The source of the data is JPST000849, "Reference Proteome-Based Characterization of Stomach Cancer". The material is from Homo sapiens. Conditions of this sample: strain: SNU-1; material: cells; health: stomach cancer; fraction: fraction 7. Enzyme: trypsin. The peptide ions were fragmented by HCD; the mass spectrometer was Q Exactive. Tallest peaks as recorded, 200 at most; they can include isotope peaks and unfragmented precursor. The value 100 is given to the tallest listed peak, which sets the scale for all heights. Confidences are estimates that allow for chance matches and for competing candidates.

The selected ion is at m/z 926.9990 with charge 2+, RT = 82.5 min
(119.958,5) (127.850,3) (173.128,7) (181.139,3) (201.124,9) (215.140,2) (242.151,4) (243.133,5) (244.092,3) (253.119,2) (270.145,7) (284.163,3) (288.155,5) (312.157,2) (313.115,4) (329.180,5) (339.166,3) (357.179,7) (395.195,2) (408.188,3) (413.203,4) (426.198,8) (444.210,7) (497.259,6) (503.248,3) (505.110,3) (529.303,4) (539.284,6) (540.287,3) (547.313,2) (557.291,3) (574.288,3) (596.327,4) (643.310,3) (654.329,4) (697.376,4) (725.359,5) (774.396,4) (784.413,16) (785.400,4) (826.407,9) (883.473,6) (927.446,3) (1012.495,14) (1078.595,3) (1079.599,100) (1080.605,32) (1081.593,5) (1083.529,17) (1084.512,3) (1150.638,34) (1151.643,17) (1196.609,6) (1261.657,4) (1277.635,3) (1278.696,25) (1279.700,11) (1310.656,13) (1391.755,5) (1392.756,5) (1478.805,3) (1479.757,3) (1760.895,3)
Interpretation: SLSSSLQAPVVSTVGMQR[Label:13C(6)] (high)
Modifications: a heavy SILAC label on R18
Theoretical neutral mass: 1851.9820 Da
Precursor mass error: +0.8 ppm
Matched intensity: 67%
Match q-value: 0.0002
Species: Homo sapiens
Observed mass: 1851.983 Da
Ion assignments:
181.139: y1
497.259: y4
596.327: y5
697.376: y6
784.413: y7
883.473: y8
1079.599: y10
1150.638: y11
1278.696: y12
1391.755: y13
1478.805: y14
201.124: b2
288.155: b3
774.396: b8
1261.657: y12-NH3
270.145: b3-H2O
357.179: b4-H2O
444.210: b5-H2O
557.291: b6-H2O
173.128: a2
242.151: int(LQ)
329.180: int(SLQ)
1080.605: y10 13C
1151.643: y11 13C
1279.700: y12 13C
1392.756: y13 13C